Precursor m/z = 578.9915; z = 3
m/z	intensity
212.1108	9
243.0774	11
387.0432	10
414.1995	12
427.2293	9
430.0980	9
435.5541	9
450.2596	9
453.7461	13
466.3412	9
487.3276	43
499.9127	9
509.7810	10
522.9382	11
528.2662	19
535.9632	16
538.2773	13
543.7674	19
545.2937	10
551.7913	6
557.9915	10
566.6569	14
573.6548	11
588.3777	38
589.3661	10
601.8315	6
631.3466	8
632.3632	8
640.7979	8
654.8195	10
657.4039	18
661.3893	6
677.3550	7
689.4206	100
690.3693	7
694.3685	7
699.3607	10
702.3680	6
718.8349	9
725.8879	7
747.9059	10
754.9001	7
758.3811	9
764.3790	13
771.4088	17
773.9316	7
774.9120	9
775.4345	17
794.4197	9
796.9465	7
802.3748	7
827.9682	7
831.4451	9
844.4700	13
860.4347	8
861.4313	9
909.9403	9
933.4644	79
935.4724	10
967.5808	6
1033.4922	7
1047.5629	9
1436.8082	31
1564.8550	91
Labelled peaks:
- 414.1995: b4
- 487.3276: y4
- 588.3777: y5
- 661.3893: y11²⁺
- 689.4206: y6
- 773.9316: y13-H2O²⁺
- 933.4644: b8
- 1436.8082: y12
- 1564.8550: y13
Top candidate: GIQDKLDYITTLNIK (confidence 99%)
Calculated mass: 1733.9564 Da
Explained intensity: 42%
From protein: Amino acid transporter heavy chain SLC3A1 (SLC3A1, Q3SZF7)
Location: 144-158
Organism: Bos taurus
Precursor neutral mass: 1733.953 Da
Residues whose order the peaks leave open: G1-I2, K5-Y8, L12-K15

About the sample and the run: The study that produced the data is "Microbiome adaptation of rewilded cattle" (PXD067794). Sample: Bos taurus. The study examines the gut microbiome of a herd of rewilded cattle foraging on forest plants, grasses and seaweeds, using metagenomics, metaproteomics and plant DNA sequencing. Faecal samples from one collection period were analysed by metaproteomics to see which forages are digested and how microbial functions look. Recorded for this sample: material: feces; setting: rewilded free-ranging herd, forest and coastal foraging; extract: microbial cell protein, in-gel tryptic digest. enzyme=trypsin. Tandem mass spectra were obtained on timsTOF Pro.